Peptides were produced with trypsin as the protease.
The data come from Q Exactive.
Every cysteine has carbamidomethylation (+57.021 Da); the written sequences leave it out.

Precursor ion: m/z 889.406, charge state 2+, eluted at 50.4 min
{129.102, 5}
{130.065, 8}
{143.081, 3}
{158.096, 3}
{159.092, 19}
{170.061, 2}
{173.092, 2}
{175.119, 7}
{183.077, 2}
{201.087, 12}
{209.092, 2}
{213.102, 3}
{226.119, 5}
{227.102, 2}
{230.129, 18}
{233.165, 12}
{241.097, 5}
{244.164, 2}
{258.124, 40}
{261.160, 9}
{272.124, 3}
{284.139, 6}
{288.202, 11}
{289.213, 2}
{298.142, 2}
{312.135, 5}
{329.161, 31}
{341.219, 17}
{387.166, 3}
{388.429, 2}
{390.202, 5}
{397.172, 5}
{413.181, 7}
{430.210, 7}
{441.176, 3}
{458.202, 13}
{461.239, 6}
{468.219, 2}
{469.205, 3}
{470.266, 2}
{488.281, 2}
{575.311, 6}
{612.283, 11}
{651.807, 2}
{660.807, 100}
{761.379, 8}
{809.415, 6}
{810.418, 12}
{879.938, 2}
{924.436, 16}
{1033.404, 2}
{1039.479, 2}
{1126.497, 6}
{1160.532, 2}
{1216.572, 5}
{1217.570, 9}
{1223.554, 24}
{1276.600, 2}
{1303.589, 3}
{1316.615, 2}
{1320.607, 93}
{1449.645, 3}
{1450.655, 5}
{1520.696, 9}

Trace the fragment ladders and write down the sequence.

In neutral form, the 2+ precursor at m/z 889.406 has a mass of 1776.797 Da.

y ladder from the C-terminus, baseline water + proton = 19.018:
y1 175.119: +156.101 = R
y2 288.202: +113.083 = L/I
y4 488.281: +200.079 = a gap, perhaps A + E
y5 575.311: +87.030 = S
y? 761.379: +186.068 = a gap, perhaps W, or A + D, or E + G
y? 924.436: +163.057 = Y
y? 1039.479: +115.043 = D
y? 1126.497: +87.018 = S
y? 1223.554: +97.057 = P
y? 1320.607: +97.053 = P
y? 1449.645: +129.038 = E
y? 1520.696: +71.051 = A
From the last y ion to the intact peptide (MH+): 257.11 = a gap, perhaps A + W, or E + Q

Here is the b series, read from the N-terminus and starting from a proton (1.007):
b2 258.124: +257.117 = a gap, perhaps A + W, or E + Q
b3 329.161: +71.037 = A
b4 458.202: +129.041 = E

These singly charged ions give only part of the sequence: [257.117 Da]AEPPSDY[186.068 Da]S[200.079 Da]LR. L stands for leucine or isoleucine, which have the same mass.

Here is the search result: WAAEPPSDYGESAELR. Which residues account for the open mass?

257.117: WA, 257.116 by calculation
186.068: GE, 186.064 by calculation
200.079: AE, 200.080 by calculation
Peptide mass: 1776.795 Da (calculated).

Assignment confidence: 99%
Annotation: {"y1+": 175.119, "y2+": 288.202, "y4+": 488.281, "y5+": 575.311, "y7+": 761.379, "y8+": 924.436, "y9+": 1039.479, "y10+": 1126.497, "y11+": 1223.554, "y11++": 612.283, "y12+": 1320.607, "y12++": 660.807, "y13+": 1449.645, "y14+": 1520.696, "b2+": 258.124, "b3+": 329.161, "b4+": 458.202, "y4-H2O+": 470.266, "y12-NH3+": 1303.589, "y12-H2O++": 651.807, "a2+": 230.129, "a4+": 430.210, "int(AA)": 143.081, "int(AE-CO)": 173.092, "int(AE-H2O)": 183.077, "int(AE)": 201.087, "int(EP-H2O)": 209.092, "int(EP)": 227.102, "int(AAE)": 272.124, "int(AEP)": 298.142, "int(PPSD)": 397.172, "imm. W": 159.092}
Probable co-eluting peptide: FIEAVGAYDPNQEPPK, charge 2, m/z 887.94; its peaks: y2+ 244.164, b2+ 261.160, y3+ 341.219, b3+ 390.202, b4+ 461.239, y7+ 809.415